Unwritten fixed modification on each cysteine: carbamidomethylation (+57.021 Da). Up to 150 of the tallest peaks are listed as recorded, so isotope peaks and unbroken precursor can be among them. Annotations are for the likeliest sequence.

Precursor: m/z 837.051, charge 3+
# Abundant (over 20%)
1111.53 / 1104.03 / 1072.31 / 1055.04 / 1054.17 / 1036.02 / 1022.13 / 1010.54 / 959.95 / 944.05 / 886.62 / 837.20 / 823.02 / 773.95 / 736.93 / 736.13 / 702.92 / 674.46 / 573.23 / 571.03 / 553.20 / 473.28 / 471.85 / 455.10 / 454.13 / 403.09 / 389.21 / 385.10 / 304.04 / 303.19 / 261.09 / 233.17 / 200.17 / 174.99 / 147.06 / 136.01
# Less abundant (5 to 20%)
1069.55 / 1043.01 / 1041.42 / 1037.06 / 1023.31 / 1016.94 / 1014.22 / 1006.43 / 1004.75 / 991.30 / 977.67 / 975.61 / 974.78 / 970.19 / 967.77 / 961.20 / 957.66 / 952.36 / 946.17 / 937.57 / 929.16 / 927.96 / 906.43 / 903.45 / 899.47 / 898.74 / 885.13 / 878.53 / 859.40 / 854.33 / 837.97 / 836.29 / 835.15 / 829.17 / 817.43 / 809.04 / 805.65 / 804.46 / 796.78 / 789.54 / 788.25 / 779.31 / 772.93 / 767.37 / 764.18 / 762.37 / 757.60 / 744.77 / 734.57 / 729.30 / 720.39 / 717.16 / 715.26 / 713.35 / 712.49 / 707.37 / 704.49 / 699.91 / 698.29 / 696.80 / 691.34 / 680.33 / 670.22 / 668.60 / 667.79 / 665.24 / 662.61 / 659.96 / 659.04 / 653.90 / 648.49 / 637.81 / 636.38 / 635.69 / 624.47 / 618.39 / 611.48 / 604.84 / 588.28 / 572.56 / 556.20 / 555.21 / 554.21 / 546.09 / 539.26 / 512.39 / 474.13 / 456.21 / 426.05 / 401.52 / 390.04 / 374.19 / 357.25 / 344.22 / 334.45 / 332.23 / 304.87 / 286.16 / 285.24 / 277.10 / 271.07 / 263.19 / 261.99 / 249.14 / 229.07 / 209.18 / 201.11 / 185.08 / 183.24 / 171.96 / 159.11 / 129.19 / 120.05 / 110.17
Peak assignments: 303.19 [y2 +HF] | 374.19 [y3 +A] | 473.28 [y4 +V] | 624.47 [y11 2+] | 667.79 [y12 2+ +S] | 553.20 [y15 3+ +NAH] | 886.62 [y16 2+ +D] | 959.95 [y17 2+ +F] | 1054.17 [y19 2+ +ST] | 174.99 [b1 +[Carbamyl]-M] | 304.04 [b2 +E] | 403.09 [b3 +V] | 385.10 [b3-H2O] | 147.06 [a1] | 736.13 [y20 3+ or y13 2+] | 1104.03 [b20 2+ or y20 2+] | 110.17 [imm. H] | 120.05 [imm. F]
Peptide candidates:
  [Carbamyl]-MEVSTFDNAHSFRPM[Oxidation]AGVVAHF (very likely)
Modifications: carbamylation on the N-terminus and oxidation on M15
Calculated monoisotopic mass: 2508.1314 Da
Bond coverage: 11 of 21
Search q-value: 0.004

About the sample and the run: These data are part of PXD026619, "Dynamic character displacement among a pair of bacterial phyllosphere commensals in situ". Species in the dataset: Rhizobium sp. Leaf68 and Sphingomonas sp. Leaf257. The protease here was trypsin. The fragmentation method was HCD, and the measurements were made on Orbitrap Fusion. Fragment m/z values are accurate only to about 0.5.